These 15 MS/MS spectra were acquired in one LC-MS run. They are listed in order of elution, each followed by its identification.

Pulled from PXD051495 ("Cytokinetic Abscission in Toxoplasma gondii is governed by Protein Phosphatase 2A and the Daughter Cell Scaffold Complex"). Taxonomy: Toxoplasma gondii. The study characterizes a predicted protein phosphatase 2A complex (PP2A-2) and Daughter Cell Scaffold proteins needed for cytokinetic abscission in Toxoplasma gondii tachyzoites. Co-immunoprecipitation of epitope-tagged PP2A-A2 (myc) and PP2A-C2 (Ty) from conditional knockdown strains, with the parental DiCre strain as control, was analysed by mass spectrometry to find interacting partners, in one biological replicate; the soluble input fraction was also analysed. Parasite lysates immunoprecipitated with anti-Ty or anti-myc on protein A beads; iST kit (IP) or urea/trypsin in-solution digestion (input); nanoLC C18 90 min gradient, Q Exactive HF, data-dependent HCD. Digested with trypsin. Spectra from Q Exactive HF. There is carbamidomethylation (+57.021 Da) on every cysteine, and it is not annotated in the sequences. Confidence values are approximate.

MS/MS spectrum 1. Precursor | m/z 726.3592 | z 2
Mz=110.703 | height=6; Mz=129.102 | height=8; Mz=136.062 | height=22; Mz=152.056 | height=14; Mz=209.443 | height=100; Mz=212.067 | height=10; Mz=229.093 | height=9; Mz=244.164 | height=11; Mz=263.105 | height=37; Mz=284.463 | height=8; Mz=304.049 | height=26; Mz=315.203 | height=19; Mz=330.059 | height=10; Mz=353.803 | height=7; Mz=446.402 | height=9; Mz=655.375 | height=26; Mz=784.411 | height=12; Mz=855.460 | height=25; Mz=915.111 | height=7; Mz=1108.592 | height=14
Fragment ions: 244.164 y2+ +PK, 315.203 y3+ +A, 655.375 y7+, 784.411 y8+ +E, 855.460 y9+ +A, 1108.592 y12+ +GPV, 229.093 b2+ +NN, 129.102 y1-H2O+, 212.067 b2-NH3+
Likeliest peptide: NNDGPVAEPAATAPK [99%]

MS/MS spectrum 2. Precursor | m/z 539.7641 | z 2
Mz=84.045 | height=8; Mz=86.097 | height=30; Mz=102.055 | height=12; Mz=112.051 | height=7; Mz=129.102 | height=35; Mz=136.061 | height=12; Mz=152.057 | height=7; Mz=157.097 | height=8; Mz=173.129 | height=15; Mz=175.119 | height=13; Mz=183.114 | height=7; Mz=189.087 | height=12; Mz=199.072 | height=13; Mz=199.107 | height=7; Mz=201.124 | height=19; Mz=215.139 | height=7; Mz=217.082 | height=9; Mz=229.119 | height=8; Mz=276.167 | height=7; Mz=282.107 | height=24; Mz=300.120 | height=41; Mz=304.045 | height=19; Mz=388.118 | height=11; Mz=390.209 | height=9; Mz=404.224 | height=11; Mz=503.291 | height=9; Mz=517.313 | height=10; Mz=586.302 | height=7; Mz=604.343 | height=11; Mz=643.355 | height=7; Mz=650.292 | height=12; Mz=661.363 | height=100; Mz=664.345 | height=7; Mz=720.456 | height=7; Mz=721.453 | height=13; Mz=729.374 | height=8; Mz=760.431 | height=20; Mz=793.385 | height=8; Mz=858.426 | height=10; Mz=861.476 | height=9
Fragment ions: 175.119 y1+ +R, 276.167 y2+ +T, 404.224 y3+ +Q, 517.313 y4+ +L, 664.345 y5+ +M[Oxidation], 793.385 y6+ +E, 157.097 b2+ +GV, 858.426 y7-CH4SO+, 129.102 a2+, 84.045 immonium E-H2O, 86.097 immonium L/I, 102.055 immonium E
Likeliest peptide: GVEEM[Oxidation]LQTR [99%]

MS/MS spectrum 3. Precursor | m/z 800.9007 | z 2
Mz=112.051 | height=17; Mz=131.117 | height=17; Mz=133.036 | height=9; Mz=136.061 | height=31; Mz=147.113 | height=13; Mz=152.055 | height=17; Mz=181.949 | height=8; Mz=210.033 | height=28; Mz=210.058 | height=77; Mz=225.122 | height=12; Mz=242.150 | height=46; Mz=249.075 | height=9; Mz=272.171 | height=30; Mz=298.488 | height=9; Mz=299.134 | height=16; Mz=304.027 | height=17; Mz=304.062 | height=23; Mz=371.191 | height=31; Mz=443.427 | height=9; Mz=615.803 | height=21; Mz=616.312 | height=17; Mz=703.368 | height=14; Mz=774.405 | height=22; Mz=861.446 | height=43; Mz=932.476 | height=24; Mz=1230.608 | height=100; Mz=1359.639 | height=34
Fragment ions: 272.171 y2+ +PR, 703.368 y7+, 774.405 y8+ +A, 861.446 y9+ +S, 932.476 y10+ +A, 1230.608 y13+ +PSN, 615.803 y13++, 1359.639 y14+ +E, 242.150 b2+ +LQ, 371.191 b3+ +E, 225.122 b2-NH3+, 299.134 internal PSN
Likeliest peptide: LQEPSNASASSSAVPR [90%]

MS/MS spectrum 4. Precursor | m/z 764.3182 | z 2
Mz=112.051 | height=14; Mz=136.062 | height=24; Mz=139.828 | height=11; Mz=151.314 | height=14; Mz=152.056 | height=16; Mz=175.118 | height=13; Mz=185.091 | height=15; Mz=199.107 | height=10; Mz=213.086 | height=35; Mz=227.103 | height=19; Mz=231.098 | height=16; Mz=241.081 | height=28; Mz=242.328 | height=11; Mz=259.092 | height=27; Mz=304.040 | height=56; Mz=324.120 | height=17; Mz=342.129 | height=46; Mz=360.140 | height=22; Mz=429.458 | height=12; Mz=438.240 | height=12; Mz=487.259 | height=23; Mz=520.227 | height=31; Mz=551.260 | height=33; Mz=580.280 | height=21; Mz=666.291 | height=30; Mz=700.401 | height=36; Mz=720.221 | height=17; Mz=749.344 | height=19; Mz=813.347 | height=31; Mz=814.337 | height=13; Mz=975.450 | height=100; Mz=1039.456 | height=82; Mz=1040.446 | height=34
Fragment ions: 175.118 y1+ +R, 551.260 y5+, 666.291 y6+ +D, 813.347 y7+ +F, 1039.456 y9+ +PE, 520.227 y9++, 231.098 b2+ +ET, 360.140 b3+ +E, 487.259 y5-CH4SO+, 975.450 y9-CH4SO+, 213.086 b2-H2O+, 342.129 b3-H2O+
Likeliest peptide: ETEEPEFDSAAM[Oxidation]R [99%]

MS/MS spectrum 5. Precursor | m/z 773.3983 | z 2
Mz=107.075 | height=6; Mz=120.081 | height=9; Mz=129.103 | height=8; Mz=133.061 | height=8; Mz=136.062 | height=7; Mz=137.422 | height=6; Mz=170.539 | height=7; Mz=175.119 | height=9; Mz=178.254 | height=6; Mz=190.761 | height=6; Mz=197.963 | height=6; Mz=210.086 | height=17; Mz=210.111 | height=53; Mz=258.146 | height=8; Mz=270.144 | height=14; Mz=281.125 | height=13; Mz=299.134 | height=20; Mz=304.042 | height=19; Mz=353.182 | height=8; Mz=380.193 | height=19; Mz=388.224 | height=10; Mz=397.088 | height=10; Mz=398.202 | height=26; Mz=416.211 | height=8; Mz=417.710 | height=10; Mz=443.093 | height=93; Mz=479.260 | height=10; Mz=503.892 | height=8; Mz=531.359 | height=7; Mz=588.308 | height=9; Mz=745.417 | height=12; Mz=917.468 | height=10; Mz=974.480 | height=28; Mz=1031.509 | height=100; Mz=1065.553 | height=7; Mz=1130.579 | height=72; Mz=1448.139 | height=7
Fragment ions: 175.119 y1+ +R, 745.417 y7+, 917.468 y9+ +GD, 974.480 y10+ +G, 1031.509 y11+ +G, 1130.579 y12+ +V, 416.211 b5+, 299.134 b4-H2O+, 398.202 b5-H2O+, 258.146 internal SVA
Likeliest peptide: GGTTVVGGGDSVAAIER [90%]

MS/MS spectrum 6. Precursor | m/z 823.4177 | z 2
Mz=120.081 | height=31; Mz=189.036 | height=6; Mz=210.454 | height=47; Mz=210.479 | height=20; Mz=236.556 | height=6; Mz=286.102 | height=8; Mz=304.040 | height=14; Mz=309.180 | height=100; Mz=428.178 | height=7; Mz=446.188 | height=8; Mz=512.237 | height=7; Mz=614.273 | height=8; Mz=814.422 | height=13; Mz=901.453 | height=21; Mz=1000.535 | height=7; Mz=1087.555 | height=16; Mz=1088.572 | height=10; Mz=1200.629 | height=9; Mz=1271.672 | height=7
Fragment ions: 814.422 y8+, 901.453 y9+ +S, 1000.535 y10+ +V, 1087.555 y11+ +S, 1200.629 y12+ +L, 1271.672 y13+ +A, 446.188 b5+, 286.102 b3-H2O+, 428.178 b5-H2O+
Likeliest peptide: SSEAALSVSPAGDIVDK [90%]

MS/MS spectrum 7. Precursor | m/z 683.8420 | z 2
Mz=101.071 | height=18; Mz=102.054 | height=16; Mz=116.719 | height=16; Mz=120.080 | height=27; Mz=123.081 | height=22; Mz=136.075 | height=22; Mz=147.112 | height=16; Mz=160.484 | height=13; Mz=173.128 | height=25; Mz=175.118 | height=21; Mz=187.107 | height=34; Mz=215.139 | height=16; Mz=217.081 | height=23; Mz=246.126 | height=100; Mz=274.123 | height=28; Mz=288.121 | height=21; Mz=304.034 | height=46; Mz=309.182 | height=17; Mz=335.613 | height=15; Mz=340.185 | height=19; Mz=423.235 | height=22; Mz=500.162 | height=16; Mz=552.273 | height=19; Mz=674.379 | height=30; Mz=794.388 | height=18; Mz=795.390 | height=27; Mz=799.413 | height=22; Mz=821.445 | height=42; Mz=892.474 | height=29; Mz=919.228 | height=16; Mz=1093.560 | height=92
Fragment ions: 175.118 y1+ +R, 674.379 y6+, 821.445 y7+ +F, 892.474 y8+ +A, 1093.560 y10+ +SN, 274.123 b2+ +CI, 246.126 a2+, 102.054 immonium E, 120.080 immonium F
Likeliest peptide: CISNAFGLELSR [90%]

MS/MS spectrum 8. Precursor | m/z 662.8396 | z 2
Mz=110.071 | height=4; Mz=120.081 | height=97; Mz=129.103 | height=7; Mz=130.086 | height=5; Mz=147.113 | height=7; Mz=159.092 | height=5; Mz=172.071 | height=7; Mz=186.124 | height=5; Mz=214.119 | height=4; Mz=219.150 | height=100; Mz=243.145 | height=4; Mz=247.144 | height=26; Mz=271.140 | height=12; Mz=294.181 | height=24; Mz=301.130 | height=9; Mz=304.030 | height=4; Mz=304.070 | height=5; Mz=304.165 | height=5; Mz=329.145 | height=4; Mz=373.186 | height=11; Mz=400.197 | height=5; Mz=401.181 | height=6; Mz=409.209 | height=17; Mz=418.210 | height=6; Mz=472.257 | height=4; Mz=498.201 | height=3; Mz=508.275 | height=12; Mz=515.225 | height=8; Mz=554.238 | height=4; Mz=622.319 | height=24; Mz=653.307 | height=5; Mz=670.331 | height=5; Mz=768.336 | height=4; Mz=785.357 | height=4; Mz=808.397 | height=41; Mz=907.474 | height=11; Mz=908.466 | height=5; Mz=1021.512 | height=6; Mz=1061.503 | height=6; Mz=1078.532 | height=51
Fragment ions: 147.113 y1+ +K, 294.181 y2+ +F, 409.209 y3+ +D, 508.275 y4+ +V, 622.319 y5+ +N, 808.397 y6+ +W, 907.474 y7+ +V, 1021.512 y8+ +N, 1078.532 y9+ +G, 247.144 b2+ +FV, 304.165 b3+ +G, 418.210 b4+ +N, 129.103 y1-H2O+, 130.086 y1-NH3+, 1061.503 y9-NH3+, 400.197 b4-H2O+, 401.181 b4-NH3+, 219.150 a2+, 172.071 internal GN, 186.124 internal NV-CO, 214.119 internal NV, 271.140 internal VGN, 301.130 internal WN, 329.145 internal NVD, 515.225 internal WNVD, 120.081 immonium F, 159.092 immonium W
Likeliest peptide: FVGNVWNVDFK [99%]

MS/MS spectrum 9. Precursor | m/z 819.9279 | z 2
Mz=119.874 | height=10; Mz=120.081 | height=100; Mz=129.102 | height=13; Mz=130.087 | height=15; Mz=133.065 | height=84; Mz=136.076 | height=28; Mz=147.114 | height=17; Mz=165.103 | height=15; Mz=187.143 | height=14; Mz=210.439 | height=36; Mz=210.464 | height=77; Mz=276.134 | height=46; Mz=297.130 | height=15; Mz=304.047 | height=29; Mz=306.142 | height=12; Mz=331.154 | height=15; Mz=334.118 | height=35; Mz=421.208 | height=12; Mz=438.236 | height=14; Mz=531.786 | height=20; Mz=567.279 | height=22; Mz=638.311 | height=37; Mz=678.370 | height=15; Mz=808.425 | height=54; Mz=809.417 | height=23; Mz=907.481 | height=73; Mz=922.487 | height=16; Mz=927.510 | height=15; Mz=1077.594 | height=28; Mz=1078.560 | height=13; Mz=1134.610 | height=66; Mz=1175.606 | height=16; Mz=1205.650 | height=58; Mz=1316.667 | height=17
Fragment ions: 147.114 y1+ +K, 438.236 y3+ +QY, 567.279 y4+ +E, 638.311 y5+ +A, 808.425 y7+ +GL, 907.481 y8+ +V, 1077.594 y10+ +GI, 1134.610 y11+ +G, 1205.650 y12+ +A, 306.142 b3+ +SAF, 129.102 y1-H2O+, 130.087 y1-NH3+, 421.208 y3-NH3+, 1316.667 y13-NH3+, 276.134 internal FQ, 120.081 immonium F, 136.076 immonium Y
Likeliest peptide: SAFQAGGIVGLAEQYK [99%]

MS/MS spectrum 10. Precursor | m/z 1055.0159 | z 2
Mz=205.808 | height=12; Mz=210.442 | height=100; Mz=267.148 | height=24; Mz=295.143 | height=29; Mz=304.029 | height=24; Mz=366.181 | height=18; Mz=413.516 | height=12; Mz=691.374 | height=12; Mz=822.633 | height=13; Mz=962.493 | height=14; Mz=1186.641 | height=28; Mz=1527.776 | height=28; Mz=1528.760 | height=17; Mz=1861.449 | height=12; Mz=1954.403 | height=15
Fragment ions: 691.374 y6+, 1186.641 y11+, 1527.776 y14+ +PED, 295.143 b2+ +FF, 366.181 b3+ +A, 267.148 a2+
Likeliest peptide: FFAESPEDPVDALTTGVWK [90%]

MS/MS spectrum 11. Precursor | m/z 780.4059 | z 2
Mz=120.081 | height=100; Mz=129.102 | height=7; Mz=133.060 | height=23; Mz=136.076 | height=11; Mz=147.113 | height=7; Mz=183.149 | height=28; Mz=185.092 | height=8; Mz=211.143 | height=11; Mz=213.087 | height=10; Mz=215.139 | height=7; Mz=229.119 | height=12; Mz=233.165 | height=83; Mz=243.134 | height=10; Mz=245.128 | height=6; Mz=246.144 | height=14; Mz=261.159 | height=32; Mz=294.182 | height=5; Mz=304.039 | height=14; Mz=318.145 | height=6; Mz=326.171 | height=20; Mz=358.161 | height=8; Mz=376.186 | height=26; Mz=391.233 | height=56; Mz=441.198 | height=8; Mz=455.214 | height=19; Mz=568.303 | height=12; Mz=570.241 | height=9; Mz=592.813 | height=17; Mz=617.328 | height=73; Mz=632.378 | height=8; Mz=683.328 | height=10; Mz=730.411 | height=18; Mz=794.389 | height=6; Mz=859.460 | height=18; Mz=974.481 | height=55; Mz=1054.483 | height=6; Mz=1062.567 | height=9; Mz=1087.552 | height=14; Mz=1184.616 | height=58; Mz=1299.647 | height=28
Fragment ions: 147.113 y1+ +K, 294.182 y2+ +F, 391.233 y3+ +P, 617.328 y5+ +PE, 730.411 y6+ +L, 859.460 y7+ +E, 974.481 y8+ +D, 1184.616 y10+ +PI, 592.813 y10++, 1299.647 y11+ +D, 261.159 b2+ +FL, 376.186 b3+ +D, 129.102 y1-H2O+, 233.165 a2+, 183.149 internal PI-CO, 185.092 internal DP-CO, 211.143 internal PI, 213.087 internal DP, 215.139 internal EL-CO, 229.119 internal LD, 243.134 internal EL, 245.128 internal PF, 326.171 internal LDP, 358.161 internal IDE, 441.198 internal DPID, 455.214 internal PIDE, 120.081 immonium F
Likeliest peptide: FLDPIDELPEPFK [99%]

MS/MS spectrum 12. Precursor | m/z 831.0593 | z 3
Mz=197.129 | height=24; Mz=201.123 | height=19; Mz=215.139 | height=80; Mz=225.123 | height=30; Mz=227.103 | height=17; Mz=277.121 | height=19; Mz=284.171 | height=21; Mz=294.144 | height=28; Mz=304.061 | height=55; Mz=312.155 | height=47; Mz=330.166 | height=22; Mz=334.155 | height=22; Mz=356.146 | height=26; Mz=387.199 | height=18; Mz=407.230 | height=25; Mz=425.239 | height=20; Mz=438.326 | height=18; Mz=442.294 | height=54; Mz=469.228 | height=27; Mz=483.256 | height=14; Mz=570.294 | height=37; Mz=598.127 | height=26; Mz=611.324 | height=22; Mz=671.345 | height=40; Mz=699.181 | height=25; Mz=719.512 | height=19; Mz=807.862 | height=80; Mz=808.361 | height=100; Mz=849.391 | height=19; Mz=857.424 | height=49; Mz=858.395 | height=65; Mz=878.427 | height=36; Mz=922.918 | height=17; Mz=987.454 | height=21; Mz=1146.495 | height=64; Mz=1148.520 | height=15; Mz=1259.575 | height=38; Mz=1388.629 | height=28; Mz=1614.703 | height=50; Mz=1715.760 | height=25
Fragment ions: 284.171 y2+ +HK, 570.294 y5+ +SAQ, 671.345 y6+ +T, 857.424 y7+ +W, 1146.495 y9+ +CE, 1259.575 y10+ +I, 1388.629 y11+ +E, 1614.703 y13+ +PE, 807.862 y13++, 1715.760 y14+ +T, 858.395 y14++, 330.166 b3+ +EIS, 849.391 y14-H2O++, 922.918 y15-H2O++, 225.123 b2-H2O+, 312.155 b3-H2O+, 425.239 b4-H2O+, 611.324 b5-H2O+, 215.139 a2+, 201.123 internal IS, 227.103 internal PE, 334.155 internal WF, 356.146 internal PEE, 387.199 internal SLW, 469.228 internal PEEI, 808.361 y13++ isotope
Likeliest peptide: EISLWFTPEEICEWTSAQHK [99%]

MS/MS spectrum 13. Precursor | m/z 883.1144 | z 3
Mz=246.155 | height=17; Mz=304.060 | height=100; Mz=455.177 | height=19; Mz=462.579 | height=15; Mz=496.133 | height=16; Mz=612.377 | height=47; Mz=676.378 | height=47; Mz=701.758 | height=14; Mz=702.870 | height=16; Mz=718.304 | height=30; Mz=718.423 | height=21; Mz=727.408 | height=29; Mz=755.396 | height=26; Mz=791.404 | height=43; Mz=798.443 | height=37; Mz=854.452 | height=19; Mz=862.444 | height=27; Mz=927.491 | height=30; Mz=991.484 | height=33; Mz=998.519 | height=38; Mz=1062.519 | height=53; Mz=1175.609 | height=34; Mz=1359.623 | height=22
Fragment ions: 246.155 y2+ +AR, 676.378 y6+, 791.404 y7+ +D, 862.444 y8+ +A, 991.484 y9+ +E, 1062.519 y10+ +A, 1175.609 y11+ +L, 755.396 b7+, 854.452 b8+ +V, 1359.623 b12+, 612.377 y6-CH4SO+, 727.408 y7-CH4SO+, 798.443 y8-CH4SO+, 927.491 y9-CH4SO+, 998.519 y10-CH4SO+
Likeliest peptide: IENVEGLVNFDEILAEADGIM[Oxidation]IAR [90%]

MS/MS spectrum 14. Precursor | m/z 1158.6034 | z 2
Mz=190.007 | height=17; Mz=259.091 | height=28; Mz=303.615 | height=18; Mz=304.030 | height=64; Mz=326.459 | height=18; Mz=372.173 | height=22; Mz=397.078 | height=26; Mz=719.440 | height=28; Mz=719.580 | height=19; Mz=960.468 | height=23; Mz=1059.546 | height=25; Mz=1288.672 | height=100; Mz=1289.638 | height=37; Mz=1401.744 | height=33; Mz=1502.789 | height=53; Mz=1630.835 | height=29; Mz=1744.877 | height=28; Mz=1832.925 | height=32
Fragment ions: 1059.546 y9+, 1288.672 y12+ +SAA, 1401.744 y13+ +I, 1502.789 y14+ +T, 1630.835 y16+ +GA, 1744.877 y17+ +N, 259.091 b2+ +EE, 372.173 b3+ +I
Likeliest peptide: EEILSNGATISAAVELVEDSIR [90%]

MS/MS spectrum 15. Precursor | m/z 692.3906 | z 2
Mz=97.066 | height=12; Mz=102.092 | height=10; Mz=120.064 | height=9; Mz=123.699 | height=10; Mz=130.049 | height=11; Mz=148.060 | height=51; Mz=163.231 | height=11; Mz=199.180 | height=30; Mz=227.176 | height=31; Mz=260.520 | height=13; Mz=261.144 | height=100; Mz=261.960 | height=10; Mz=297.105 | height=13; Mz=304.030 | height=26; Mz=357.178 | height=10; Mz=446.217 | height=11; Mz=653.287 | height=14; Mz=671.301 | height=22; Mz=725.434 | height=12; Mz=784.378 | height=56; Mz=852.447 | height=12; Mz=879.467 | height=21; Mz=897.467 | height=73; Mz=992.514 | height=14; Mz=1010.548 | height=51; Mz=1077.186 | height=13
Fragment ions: 148.060 y1+ +E, 261.144 y2+ +L, 357.178 b4+, 671.301 b7+ +AQD, 784.378 b8+ +I, 897.467 b9+ +L, 1010.548 b10+ +L, 130.049 y1-H2O+, 653.287 b7-H2O+, 879.467 b9-H2O+, 199.180 internal IL-CO, 227.176 internal IL
Likeliest peptide: IGDAAQDILLLLE [99%]